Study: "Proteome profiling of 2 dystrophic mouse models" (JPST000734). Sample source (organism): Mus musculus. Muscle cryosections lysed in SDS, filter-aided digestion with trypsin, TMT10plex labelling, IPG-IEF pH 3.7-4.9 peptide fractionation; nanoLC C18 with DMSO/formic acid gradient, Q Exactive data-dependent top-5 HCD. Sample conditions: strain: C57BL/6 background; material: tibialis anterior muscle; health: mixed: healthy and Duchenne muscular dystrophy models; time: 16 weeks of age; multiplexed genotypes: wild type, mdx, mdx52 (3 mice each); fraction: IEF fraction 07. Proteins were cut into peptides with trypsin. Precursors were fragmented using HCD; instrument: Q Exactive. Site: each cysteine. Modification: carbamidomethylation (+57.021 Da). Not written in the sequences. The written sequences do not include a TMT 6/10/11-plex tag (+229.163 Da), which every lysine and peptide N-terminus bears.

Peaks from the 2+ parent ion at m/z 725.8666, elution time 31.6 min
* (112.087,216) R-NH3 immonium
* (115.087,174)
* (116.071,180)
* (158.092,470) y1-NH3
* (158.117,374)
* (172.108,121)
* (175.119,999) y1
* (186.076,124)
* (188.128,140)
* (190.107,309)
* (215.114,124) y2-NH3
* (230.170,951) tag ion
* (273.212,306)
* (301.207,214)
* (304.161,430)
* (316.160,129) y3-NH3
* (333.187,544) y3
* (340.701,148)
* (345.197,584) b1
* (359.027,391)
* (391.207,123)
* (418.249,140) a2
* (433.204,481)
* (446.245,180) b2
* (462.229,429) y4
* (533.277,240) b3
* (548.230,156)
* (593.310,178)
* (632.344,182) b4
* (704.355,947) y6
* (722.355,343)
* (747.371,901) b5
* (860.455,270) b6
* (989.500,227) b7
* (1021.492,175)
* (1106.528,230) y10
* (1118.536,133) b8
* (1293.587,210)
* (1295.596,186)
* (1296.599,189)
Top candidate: DTSVDLEETGR
P(correct): 0.99
Monoisotopic mass: 1449.7150 Da; Explained intensity: 61%; Bonds covered: 9 of 10; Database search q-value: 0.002; Protein match: ATP synthase F(1) complex subunit alpha, mitochondrial (Atp5f1a, Q03265); Location: 63-73